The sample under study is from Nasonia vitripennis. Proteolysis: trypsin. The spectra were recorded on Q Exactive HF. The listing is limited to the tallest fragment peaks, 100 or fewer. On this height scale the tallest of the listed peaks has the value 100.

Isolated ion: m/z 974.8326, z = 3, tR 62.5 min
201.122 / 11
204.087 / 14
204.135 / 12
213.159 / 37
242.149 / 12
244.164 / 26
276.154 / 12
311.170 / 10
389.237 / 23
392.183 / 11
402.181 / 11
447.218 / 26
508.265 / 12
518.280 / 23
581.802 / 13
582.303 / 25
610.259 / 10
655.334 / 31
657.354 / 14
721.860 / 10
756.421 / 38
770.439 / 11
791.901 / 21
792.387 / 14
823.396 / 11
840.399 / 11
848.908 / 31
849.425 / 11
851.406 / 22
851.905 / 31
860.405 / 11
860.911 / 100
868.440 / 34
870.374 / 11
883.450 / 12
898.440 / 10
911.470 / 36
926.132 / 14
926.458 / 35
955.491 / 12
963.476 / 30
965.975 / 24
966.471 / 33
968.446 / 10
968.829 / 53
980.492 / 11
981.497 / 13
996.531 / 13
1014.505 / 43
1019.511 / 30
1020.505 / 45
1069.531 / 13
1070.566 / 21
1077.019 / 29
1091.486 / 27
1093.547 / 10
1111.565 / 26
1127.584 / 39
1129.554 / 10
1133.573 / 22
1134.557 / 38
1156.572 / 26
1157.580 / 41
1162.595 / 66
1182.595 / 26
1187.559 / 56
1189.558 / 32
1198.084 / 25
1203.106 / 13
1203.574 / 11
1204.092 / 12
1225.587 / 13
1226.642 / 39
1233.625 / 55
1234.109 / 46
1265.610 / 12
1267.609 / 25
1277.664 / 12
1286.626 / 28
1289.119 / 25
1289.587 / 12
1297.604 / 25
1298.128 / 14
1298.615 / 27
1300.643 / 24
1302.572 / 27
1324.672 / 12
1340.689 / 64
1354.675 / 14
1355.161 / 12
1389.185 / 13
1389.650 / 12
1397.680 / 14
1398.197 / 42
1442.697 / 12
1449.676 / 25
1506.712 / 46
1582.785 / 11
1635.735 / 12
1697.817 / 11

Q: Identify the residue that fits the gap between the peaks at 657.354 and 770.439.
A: The gap amounts to 113.085; the matching residue is leucine or isoleucine (L/I) at residue mass 113.084.

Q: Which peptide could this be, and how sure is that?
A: KSLQAELDELVNNQGTADKNVHELEK, 0.99

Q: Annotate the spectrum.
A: {"1340.689": "b12", "1233.625": "y22^2+", "968.829": "precursor-H2O^3+", "1014.505": "b9", "1127.584": "b10", "1226.642": "b11", "1134.557": "b21^2+", "868.440": "y7", "1189.558": "y21-NH3^2+", "655.334": "y5", "848.908": "y15^2+", "1019.511": "y18^2+", "1077.019": "y19^2+", "1182.595": "y10", "1111.565": "y9", "1297.604": "y23^2+", "1267.609": "b23^2+", "1289.119": "y23-NH3^2+", "1198.084": "y21^2+", "518.280": "y4", "389.237": "y3", "851.406": "y7-NH3", "1133.573": "y20^2+", "791.901": "b14^2+", "1397.680": "y25^2+", "657.354": "b6", "996.531": "y8", "1389.185": "y25-NH3^2+", "1203.106": "b22^2+", "276.154": "y2", "1582.785": "b14", "770.439": "b7", "840.399": "y15-NH3^2+", "898.440": "y16^2+", "1093.547": "y9-H2O"}

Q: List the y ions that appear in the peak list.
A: y2, y3, y4, y5, y7, y8, y9, y10, y15, y16, y18, y19, y20, y21, y22, y23 and y25.